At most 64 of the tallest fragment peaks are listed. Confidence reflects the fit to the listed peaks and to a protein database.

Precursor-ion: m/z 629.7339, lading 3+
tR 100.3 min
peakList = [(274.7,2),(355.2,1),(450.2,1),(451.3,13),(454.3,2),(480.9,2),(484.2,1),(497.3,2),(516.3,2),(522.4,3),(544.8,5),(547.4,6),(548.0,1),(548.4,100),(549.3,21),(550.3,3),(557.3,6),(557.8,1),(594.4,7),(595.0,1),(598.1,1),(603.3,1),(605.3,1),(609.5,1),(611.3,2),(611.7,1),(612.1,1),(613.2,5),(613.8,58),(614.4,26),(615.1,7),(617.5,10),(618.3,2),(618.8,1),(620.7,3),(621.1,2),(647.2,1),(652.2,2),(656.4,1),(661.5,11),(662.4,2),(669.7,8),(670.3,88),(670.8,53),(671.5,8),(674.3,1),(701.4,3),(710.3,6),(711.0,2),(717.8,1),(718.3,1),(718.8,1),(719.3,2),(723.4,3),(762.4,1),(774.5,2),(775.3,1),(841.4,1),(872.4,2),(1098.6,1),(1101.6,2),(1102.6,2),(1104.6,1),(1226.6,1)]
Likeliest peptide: (tmtpro)-ALQPGTLQLIPK(tmtpro) (confidence 0.90)
Intensity explained: 60%
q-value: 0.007
Protein: Muscleblind-like protein 3 (MBNL3, Q9NUK0)
Species: Homo sapiens
Neutral mass: 1886.180 Da
Peptide ends: one end was not made by the enzyme
Order taken from the database: A1-Q3, P4-Q8
Peak identities: y1+ 451.3, y2+ 548.4, y3+ 661.5, b3+ 617.5, b8++ 557.3, b9++ 613.8, b10++ 670.3, y2+ isotope 549.3, b3+ isotope 618.3, y3+ isotope 662.4

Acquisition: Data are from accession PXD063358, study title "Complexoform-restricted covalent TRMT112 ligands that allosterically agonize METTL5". The sample was sourced from Homo sapiens. Sample details: strain: Ramos; material: cells; extract: streptavidin enrichment of probe-labelled proteins (protein-directed ABPP); method: TMT multiplex, MS3, Orbitrap; multiplexed conditions: DMSO or competitors FWG-1A, FWG-1B, FWG-2A, FWG-2B (50 µM, 3 h) followed by alkyne probes FWG-3A, FWG-3B, FWG-4A, FWG-4B (10 µM, 1 h); fraction: 10. The protein sample was treated with trypsin for digestion. Fragmentation | CID. Fragment m/z values are accurate only to about 0.5.